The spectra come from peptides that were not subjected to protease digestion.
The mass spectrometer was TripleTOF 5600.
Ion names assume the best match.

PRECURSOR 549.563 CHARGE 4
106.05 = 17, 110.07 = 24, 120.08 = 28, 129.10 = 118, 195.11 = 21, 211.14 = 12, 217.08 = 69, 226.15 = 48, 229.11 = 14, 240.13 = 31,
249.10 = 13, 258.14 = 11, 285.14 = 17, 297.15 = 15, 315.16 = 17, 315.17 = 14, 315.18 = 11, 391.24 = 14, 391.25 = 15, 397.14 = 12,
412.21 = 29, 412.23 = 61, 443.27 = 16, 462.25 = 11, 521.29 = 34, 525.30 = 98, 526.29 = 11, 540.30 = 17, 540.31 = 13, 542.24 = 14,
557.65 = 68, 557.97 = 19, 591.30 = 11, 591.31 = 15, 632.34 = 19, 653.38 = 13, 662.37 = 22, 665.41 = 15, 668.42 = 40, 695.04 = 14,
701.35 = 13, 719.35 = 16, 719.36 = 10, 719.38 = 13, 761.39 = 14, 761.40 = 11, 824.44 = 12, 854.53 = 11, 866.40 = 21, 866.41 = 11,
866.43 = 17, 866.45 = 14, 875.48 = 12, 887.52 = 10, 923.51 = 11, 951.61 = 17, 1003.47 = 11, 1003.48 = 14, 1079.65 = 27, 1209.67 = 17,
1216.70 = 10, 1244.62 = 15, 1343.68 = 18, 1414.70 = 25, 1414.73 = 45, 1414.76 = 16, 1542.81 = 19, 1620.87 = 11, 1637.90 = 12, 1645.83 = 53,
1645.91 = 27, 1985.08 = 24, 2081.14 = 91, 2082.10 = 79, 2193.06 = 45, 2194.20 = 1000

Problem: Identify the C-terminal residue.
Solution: Serine, S.

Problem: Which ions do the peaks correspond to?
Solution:
y1 106.05
H immonium 110.07
F immonium 120.08
b2 211.14
y2-H2O 217.08
int(KAD) 315.17
b7^2 391.25
int(KADK) 443.27
y4 462.25
y18^4 521.29
b5 525.30
int(PKADK) 540.31
y14^3 557.65
y5 591.30
y17^3 662.37
b12^2 665.41
y6-H2O 701.35
y6 719.36
y7 866.43
b9 951.61
y8 1003.48
y10 1244.62
y11 1343.68
y12 1414.73
y13 1542.81
y17 1985.08
y18 2082.10

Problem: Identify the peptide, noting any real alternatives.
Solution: {"LPKADKKAVIQHFQEKVES": "99%"}